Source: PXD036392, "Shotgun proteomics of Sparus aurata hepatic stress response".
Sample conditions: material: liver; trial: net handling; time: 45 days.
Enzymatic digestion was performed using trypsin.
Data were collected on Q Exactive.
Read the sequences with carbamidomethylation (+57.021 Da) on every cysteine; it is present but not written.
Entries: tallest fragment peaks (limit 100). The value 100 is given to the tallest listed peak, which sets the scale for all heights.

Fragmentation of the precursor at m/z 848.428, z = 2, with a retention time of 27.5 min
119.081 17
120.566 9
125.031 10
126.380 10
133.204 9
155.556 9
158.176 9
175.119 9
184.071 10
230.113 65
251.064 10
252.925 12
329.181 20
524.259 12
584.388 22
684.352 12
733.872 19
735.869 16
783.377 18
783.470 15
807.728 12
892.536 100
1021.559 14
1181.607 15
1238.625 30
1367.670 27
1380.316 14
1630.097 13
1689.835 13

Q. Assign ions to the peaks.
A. y5 (584.388), y8 +PPN (892.536), y10 +CE (1181.607), y11 +G (1238.625), y12 +E (1367.670), y13^2+ +V (733.872), b2 +TQ (230.113), b3 +V (329.181)

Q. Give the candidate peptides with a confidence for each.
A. TQVEGCEPPNPAIRK, probability 99%

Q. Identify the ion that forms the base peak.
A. The ion y8 accounts for m/z 892.536: the last 8 residues (PPNPAIRK), charge 1+.

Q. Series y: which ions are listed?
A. y5, y8, y10, y11, y12 and y13.

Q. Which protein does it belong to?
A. Glycogen [starch] synthase (GYS2, A0A671V625), residues 77 to 91.

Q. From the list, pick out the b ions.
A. b2 and b3.